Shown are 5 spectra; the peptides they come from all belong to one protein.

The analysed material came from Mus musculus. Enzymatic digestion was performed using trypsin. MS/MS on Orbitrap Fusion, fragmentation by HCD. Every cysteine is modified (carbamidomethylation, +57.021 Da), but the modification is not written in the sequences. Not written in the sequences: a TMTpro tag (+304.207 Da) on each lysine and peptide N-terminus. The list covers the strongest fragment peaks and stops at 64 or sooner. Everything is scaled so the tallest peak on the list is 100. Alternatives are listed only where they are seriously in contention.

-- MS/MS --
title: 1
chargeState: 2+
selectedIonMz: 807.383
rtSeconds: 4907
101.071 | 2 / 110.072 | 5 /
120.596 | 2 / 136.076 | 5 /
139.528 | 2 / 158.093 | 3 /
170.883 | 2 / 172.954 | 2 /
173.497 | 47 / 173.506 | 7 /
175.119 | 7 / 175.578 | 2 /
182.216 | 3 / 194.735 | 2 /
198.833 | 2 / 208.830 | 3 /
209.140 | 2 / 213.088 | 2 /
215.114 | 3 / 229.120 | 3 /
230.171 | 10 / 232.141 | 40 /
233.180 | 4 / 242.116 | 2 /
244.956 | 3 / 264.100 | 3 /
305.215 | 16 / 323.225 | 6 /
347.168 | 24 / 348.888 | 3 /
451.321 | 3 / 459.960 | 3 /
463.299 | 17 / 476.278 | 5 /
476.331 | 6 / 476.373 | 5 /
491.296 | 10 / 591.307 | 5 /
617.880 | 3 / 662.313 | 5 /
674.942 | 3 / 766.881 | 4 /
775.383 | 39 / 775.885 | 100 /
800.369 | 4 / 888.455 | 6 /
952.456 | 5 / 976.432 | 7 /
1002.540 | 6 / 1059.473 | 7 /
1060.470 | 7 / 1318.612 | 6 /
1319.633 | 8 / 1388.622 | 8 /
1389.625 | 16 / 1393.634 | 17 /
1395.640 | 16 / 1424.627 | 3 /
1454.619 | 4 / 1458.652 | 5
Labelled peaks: 175.119 = y1, 232.141 = y2, 347.168 = y3, 662.313 = y6, 976.432 = y10, 491.296 = b1, 952.456 = b6, 158.093 = y1-NH3, 215.114 = y2-NH3, 1059.473 = y11-CH4SO, 888.455 = b6-CH4SO, 463.299 = a1, 775.383 = p-CH4SO++, 305.215 = tag ion, 1060.470 = y11-CH4SO iso1
ID: WM[Oxidation]GGAELSDDGR
Certainty: 0.99

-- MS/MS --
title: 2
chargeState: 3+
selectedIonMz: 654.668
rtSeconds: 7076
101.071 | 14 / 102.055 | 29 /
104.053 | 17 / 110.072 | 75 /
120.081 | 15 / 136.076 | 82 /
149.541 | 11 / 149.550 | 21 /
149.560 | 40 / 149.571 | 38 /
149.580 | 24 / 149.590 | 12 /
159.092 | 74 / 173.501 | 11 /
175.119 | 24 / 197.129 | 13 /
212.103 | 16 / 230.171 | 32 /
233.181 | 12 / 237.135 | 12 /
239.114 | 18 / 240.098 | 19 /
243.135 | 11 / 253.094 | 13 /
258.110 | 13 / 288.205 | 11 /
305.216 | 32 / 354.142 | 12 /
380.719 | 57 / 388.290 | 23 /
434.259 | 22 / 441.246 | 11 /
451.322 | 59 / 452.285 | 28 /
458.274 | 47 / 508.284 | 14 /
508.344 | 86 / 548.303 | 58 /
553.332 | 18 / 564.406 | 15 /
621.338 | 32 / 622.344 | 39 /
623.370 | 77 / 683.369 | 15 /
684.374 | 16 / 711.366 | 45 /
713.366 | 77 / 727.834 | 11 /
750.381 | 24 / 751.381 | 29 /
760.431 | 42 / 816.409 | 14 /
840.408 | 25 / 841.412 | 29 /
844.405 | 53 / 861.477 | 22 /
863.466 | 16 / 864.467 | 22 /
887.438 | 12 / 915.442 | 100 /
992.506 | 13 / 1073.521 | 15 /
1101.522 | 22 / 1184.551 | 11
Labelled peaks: 451.322 = y1, 508.344 = y2, 623.370 = y3, 760.431 = y4, 380.719 = y4++, 861.477 = y5, 452.285 = b1, 553.332 = b2, 713.366 = b3, 844.405 = b4, 915.442 = b5, 1101.522 = b6, 727.834 = b9++, 1184.551 = b7-H2O, 816.409 = a4, 1073.521 = a6, 239.114 = int(TH), 253.094 = int(HD), 354.142 = int(THD), 104.053 = imm(M), 110.072 = imm(H), 120.081 = imm(F), 159.092 = imm(W), 305.216 = tag ion
ID: FTCMAWTHDGK
Certainty: 0.99

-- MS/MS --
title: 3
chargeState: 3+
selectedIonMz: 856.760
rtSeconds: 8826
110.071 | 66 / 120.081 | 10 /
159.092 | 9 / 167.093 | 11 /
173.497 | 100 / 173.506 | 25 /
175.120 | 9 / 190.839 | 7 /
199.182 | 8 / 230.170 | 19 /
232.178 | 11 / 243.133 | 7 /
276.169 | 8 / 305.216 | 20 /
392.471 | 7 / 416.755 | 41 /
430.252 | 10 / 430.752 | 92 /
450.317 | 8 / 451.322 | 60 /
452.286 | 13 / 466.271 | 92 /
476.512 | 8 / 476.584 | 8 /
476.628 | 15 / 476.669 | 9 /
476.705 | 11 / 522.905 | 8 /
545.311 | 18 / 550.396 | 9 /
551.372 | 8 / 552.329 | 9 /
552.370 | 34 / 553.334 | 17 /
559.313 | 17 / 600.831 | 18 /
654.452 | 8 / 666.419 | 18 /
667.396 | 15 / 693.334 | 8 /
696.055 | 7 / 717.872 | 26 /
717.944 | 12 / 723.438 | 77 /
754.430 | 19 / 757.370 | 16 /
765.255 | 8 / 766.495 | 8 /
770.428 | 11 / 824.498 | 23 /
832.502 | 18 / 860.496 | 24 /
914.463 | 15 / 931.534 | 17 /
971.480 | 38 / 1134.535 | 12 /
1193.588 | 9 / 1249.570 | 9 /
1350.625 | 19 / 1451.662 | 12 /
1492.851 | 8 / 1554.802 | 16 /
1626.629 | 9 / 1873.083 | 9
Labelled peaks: 451.322 = y1, 552.370 = y2, 667.396 = y3, 754.430 = y4, 914.463 = y5, 971.480 = y6, 1134.535 = y7, 1249.570 = y8, 1350.625 = y9, 1451.662 = y10, 452.286 = b1, 553.334 = b2, 666.419 = b3, 723.438 = b4, 860.496 = b5, 430.752 = b5++, 931.534 = b6, 466.271 = b6++, 559.313 = b7++, 717.872 = b10++, 600.831 = b8-H2O++, 832.502 = a5, 110.071 = imm(H), 120.081 = imm(F), 159.092 = imm(W), 305.216 = tag ion
ID: FTIGHAWTTDYGCSDTK
Certainty: 0.99

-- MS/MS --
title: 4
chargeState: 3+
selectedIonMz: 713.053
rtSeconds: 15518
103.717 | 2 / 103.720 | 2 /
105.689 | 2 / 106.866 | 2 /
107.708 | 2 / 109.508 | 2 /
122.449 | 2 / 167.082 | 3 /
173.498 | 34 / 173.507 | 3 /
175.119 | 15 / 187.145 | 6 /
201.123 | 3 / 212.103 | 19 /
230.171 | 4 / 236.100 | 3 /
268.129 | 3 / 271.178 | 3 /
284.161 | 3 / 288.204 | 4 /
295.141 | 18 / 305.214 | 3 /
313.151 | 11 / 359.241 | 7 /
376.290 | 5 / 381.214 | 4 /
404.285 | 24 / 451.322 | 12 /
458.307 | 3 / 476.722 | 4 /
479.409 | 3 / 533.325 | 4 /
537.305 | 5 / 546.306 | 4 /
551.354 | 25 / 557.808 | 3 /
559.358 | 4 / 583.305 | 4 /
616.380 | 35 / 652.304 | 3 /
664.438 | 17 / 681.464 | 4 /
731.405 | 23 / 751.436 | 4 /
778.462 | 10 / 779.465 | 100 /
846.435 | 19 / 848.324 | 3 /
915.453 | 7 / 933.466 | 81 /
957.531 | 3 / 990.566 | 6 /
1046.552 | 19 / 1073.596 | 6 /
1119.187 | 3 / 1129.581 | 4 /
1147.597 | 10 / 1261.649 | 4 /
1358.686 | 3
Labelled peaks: 175.119 = y1, 288.204 = y2, 359.241 = y3, 458.307 = y4, 559.358 = y5, 616.380 = y6, 731.405 = y7, 846.435 = y8, 933.466 = y9, 1046.552 = y10, 1147.597 = y11, 1261.649 = y12, 1358.686 = y13, 404.285 = b1, 551.354 = b2, 664.438 = b3, 779.465 = b4, 990.566 = b6, 271.178 = y2-NH3, 915.453 = y9-H2O, 1129.581 = y11-H2O, 1073.596 = b7-H2O, 376.290 = a1, 201.123 = int(LS), 212.103 = int(PN), 295.141 = int(PNT-H2O), 313.151 = int(PNT), 305.214 = tag ion
ID: VFLDPNTLSDDGTVALR
Certainty: 0.99

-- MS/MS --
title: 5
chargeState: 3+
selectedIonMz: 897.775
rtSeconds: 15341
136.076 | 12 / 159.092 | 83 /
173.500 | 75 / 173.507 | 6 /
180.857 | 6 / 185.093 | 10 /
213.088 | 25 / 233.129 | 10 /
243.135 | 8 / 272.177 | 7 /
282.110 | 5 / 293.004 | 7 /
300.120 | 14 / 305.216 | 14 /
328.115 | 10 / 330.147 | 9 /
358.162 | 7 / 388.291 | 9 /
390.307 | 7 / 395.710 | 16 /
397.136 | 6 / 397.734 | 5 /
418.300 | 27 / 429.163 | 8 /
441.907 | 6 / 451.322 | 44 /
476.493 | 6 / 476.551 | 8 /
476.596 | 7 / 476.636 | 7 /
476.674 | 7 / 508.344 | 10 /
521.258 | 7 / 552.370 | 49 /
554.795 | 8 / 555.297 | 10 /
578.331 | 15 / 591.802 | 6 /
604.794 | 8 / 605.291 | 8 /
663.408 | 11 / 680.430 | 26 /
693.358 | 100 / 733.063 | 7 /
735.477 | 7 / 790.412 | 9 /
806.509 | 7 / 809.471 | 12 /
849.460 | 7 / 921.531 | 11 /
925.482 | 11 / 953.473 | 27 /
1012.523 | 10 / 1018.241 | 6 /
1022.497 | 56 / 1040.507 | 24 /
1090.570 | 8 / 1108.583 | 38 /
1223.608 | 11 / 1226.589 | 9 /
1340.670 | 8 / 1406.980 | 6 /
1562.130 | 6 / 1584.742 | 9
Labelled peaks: 451.322 = y1, 552.370 = y2, 680.430 = y3, 809.471 = y4, 1108.583 = y7, 554.795 = y7++, 1223.608 = y8, 418.300 = b1, 578.331 = b2, 693.358 = b3, 790.412 = b4, 953.473 = b5, 1040.507 = b6, 1226.589 = b7, 663.408 = y3-NH3, 1090.570 = y7-H2O, 1022.497 = b6-H2O, 390.307 = a1, 925.482 = a5, 185.093 = int(DP-CO), 213.088 = int(DP), 243.135 = int(LE), 282.110 = int(PDS-H2O), 300.120 = int(PDS), 328.115 = int(DPD), 358.162 = int(LED), 429.163 = int(PDSE), 136.076 = imm(Y), 159.092 = imm(W), 305.216 = tag ion, 555.297 = y7++ iso1
ID: ICDPYSWLEDPDSEQTK
Certainty: 0.99

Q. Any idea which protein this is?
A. Prolyl endopeptidase (Prep, Q9QUR6).

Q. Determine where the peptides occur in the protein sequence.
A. ICDPYSWLEDPDSEQTK (24-40), VFLDPNTLSDDGTVALR (112-128), FTCMAWTHDGK (173-183), WMGGAELSDDGR (234-245), FTIGHAWTTDYGCSDTK (589-605).

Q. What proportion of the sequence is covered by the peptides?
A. In residues: 74 of 710, or 10%.